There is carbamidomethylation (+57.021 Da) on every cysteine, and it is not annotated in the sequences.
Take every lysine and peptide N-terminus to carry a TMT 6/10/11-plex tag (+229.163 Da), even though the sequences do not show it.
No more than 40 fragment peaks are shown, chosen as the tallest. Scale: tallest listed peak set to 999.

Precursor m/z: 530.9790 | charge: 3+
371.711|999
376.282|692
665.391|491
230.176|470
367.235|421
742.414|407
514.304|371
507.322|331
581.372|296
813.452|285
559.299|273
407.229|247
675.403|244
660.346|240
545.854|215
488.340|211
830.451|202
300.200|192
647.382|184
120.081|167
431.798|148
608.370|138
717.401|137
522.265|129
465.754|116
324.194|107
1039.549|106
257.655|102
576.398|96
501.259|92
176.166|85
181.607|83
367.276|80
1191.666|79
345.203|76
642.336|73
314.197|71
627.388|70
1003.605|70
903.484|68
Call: HFIDALGTMK, probability 99%
Modified residues: only the fixed ones
Chemical formula: C67[13C]8H121N15[15N]2O18S
Calculated mass: 1589.9005 Da
Cleavages seen: 9 of 9
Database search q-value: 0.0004
Protein: Ribose-5-phosphate isomerase A (rpiA, P0A7Z2)
Position in protein: 34-43
Precursor neutral mass: 1589.915 Da
Fragment annotation: 371.711 b4++ | 376.282 y1+ | 665.391 y4+ | 367.235 b1+ | 742.414 b4+ | 514.304 b2+ | 507.322 y2+ | 813.452 b5+ | 407.229 b5++ | 647.382 y4-H2O+ | 120.081 imm. F | 608.370 y3+ | 324.194 y4-H2O++ | 257.655 b2++ | 314.197 b3++ | 627.388 b3+

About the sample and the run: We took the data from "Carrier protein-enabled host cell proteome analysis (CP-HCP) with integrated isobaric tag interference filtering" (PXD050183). The specimen is from Escherichia coli. The sample: strain: DH5-alpha; material: cell lysate digest; medium: LB broth. The protease used was trypsin. These are HCD spectra acquired on Orbitrap Fusion.